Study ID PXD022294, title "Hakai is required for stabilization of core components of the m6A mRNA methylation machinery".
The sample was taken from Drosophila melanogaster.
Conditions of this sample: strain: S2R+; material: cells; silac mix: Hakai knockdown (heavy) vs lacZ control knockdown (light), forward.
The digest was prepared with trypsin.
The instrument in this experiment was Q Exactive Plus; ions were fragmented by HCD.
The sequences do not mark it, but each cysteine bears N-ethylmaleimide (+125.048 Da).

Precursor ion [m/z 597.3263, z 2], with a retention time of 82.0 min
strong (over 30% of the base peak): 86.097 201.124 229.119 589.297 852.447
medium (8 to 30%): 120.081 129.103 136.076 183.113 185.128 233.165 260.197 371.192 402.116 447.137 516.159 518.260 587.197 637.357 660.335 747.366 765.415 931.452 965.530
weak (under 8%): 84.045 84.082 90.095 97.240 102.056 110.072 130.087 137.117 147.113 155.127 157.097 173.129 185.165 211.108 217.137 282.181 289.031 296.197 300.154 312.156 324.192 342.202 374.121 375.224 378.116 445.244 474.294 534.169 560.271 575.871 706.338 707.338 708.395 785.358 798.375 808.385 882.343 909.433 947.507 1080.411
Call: EVISGAYVDLK
ID confidence: secure
Calculated mass: 1192.6340 Da | Protein: Peroxisomal multifunctional enzyme type 2 (Mfe2, Q9VXJ0) | Protein's organism: Drosophila melanogaster | Measured neutral mass: 1192.638 Da
Assigned peaks: 84.045 = immonium E-H2O, 84.082 = immonium K-NH3, 86.097 = immonium L/I, 102.056 = a1, 129.103 = y1-H2O, 130.087 = y1-NH3, 136.076 = immonium Y, 147.113 = y1, 201.124 = a2, 211.108 = b2-H2O, 229.119 = b2, 260.197 = y2, 324.192 = b3-H2O, 342.202 = b3, 375.224 = y3, 474.294 = y4, 637.357 = y5, 708.395 = y6, 765.415 = y7, 852.447 = y8, 965.530 = y9